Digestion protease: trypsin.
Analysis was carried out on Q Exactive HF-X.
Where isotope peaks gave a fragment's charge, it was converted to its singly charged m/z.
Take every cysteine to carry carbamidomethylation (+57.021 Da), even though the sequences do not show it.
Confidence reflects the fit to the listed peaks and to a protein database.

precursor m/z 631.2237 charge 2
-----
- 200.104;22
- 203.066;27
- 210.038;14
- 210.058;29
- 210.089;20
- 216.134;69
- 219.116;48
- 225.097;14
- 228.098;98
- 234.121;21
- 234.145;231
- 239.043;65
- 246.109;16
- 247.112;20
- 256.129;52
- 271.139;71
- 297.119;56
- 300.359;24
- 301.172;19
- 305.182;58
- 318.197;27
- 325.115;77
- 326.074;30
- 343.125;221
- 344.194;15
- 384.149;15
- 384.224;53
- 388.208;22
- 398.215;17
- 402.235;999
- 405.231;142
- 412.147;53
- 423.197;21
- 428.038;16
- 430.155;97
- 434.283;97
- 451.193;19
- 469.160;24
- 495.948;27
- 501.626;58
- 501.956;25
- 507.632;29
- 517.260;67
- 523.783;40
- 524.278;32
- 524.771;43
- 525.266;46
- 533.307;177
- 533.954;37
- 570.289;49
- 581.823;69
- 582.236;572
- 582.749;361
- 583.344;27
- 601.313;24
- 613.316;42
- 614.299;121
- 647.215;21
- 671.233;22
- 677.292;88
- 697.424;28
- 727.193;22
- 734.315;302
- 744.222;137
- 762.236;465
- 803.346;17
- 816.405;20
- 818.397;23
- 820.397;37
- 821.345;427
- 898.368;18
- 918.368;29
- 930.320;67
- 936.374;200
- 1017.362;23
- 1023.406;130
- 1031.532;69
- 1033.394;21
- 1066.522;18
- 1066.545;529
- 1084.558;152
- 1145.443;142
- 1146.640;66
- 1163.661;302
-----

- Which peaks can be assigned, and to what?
  234.145 [y2], 305.182 [y3], 402.235 [y4], 517.260 [y5], 677.292 [y6], 734.315 [y7], 821.345 [y8], 936.374 [y9], 1023.406 [y10], 239.043 [b2], 326.074 [b3], 216.134 [y2-H2O], 384.224 [y4-H2O], 918.368 [y9-H2O], 228.098 [b3-H3PO4], 343.125 [b4-H3PO4], 430.155 [b5-H3PO4], 647.215 [b7-H3PO4], 762.236 [b8-H3PO4], 930.320 [b10-H3PO4], 1017.362 [b11-H3PO4], 582.236 [p-H3PO4++], 203.066 [int SD], 256.129 [int PAS]

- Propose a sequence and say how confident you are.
  S[Phospho]ASDSGCDPASK 0.99

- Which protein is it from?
  Lysine-specific demethylase 3B (KDM3B, Q7LBC6), residues 289 to 300.

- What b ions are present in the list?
  b2 and b3.